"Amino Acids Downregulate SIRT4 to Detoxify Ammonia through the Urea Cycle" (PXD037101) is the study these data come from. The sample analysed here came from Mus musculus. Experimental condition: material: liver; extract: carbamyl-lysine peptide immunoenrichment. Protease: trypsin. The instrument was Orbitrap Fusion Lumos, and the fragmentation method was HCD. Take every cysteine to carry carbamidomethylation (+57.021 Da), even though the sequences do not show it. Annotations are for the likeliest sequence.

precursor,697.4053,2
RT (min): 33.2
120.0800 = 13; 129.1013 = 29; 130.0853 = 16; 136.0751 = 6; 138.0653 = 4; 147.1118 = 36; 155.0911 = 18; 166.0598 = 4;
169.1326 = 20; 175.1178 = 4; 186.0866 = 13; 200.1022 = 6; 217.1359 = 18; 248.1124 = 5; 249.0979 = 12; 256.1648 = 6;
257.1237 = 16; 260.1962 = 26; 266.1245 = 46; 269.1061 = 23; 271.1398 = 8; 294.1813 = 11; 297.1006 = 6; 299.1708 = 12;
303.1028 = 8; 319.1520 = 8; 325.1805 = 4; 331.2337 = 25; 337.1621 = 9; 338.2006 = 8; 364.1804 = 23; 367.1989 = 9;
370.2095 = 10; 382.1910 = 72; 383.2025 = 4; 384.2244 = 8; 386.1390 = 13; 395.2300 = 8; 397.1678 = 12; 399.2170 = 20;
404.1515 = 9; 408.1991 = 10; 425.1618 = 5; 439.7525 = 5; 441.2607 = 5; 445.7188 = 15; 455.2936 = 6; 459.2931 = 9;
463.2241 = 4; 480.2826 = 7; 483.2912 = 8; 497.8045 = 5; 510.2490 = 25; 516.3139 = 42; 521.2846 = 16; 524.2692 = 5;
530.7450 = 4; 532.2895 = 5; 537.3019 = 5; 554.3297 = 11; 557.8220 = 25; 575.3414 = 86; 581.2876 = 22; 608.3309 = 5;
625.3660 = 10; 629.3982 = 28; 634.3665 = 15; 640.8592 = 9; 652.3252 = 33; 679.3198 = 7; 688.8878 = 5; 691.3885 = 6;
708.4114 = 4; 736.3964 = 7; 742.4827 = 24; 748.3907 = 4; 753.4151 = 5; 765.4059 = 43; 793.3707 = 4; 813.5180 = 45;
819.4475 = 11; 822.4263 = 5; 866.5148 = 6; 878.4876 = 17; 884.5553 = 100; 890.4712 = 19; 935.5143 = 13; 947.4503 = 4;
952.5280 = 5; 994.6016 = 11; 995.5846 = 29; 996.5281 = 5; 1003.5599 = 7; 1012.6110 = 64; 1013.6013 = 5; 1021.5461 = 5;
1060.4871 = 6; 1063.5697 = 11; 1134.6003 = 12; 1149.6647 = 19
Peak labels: y_1 +K 147.1118; y_2 +L 260.1962; y_3 +A 331.2337; y_4 +Q 459.2931; y_5 +G 516.3139; y_6 +L 629.3982; y_7 +L 742.4827; y_8 +A 813.5180; y_9 +A 884.5553; y_10 +Q 1012.6110; y_11 +H 1149.6647; y_11^2 575.3414; y_12^2 +M 640.8592; b_3 +LMH 382.1910; b_4 +Q 510.2490; b_5 +A 581.2876; b_6 +A 652.3252; b_7 +L 765.4059; b_7^2 383.2025; b_8 +L 878.4876; b_8^2 439.7525; b_9 +G 935.5143; b_10 +Q 1063.5697; b_10^2 532.2895; b_11 +A 1134.6003; y_1-H2O 129.1013; y_1-NH3 130.0853; y_10-NH3 995.5846; b_3-H2O 364.1804; a_2 217.1359; precursor-NH3^2 688.8878; GQ internal 186.0866; QA internal 200.1022; AAL internal 256.1648; GQA internal 257.1237; HQ internal 266.1245; MH internal 269.1061; QAA internal 271.1398; LGQ internal 299.1708; HQA internal 337.1621; LGQA internal 370.2095; QAAL internal 384.2244; MHQ internal 397.1678; HQAA internal 408.1991
Peptide matches:
- LMHQAALLGQALK - 99%
Mods: none | Formula: C62H108N18O16S | Cleavages seen: 12 of 12 | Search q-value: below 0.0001